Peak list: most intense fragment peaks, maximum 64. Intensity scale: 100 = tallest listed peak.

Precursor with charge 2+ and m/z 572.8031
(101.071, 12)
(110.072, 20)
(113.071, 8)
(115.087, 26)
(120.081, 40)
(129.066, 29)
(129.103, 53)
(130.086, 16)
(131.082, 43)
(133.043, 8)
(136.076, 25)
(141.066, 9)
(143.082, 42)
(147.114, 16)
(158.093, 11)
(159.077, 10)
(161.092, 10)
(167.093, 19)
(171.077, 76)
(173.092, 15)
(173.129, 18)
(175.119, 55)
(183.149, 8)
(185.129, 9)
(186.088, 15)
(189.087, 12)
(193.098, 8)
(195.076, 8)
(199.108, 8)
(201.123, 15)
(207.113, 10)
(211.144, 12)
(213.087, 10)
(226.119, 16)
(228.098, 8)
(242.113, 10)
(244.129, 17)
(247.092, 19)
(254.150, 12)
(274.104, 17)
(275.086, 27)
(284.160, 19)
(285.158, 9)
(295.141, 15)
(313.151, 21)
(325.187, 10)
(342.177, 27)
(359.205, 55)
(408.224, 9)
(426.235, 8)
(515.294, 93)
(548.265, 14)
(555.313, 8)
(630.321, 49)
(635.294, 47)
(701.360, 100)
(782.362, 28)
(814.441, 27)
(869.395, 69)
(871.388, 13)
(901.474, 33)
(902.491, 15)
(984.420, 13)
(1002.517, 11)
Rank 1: AATSLADGVPSR, high
Calculated monoisotopic mass: 1143.5884 Da
Precursor mass error: +2.8 ppm
Intensity explained: 38%
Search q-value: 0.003
Neutral mass: 1143.592 Da
Specificity: one end was not made by the enzyme
Annotation: 115.087 -> a2; 143.082 -> b2; 158.093 -> y1-NH3; 175.119 -> y1; 226.119 -> b3-H2O; 244.129 -> b3; 254.150 -> internal-GVP; 284.160 -> internal-VPS; 313.151 -> b4-H2O; 342.177 -> y3-NH3; 359.205 -> y3; 426.235 -> b5-H2O; 515.294 -> y5; 701.360 -> y7; 814.441 -> y8; 901.474 -> y9; 1002.517 -> y10

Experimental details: Protease for the digest: trypsin. Which instrument and fragmentation? Q Exactive HF and HCD.